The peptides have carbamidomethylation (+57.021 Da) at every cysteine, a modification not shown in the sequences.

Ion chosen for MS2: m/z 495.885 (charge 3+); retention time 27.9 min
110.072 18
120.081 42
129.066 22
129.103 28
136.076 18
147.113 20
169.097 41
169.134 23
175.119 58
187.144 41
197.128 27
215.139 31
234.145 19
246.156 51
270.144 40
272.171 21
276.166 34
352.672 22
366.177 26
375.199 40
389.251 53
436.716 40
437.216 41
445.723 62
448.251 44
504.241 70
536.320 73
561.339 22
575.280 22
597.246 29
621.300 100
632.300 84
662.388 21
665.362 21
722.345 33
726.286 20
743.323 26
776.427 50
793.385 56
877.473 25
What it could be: {"DLHACEQGAEEAR": "99%"}
Elemental formula: C58H92N20O24S
Backbone bonds with an ion: 10 of 12
Taxon: Giardia intestinalis
Precursor neutral mass: 1484.633 Da
Peak identities: y1 = 175.12 | y2 = 246.16 | y3 = 375.20 | y4 = 504.24 | y5 = 575.28 | y6 = 632.30 | b3 = 366.18 | b4 = 437.22 | b5 = 597.25 | b6 = 726.29 | precursor++ = 743.32 | immonium H = 110.07

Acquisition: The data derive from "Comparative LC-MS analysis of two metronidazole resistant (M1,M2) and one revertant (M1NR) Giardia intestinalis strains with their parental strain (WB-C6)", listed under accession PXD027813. The sample comes from Giardia lamblia ATCC 50803. Digested with trypsin. Instrument and fragmentation method: Q Exactive Plus, HCD.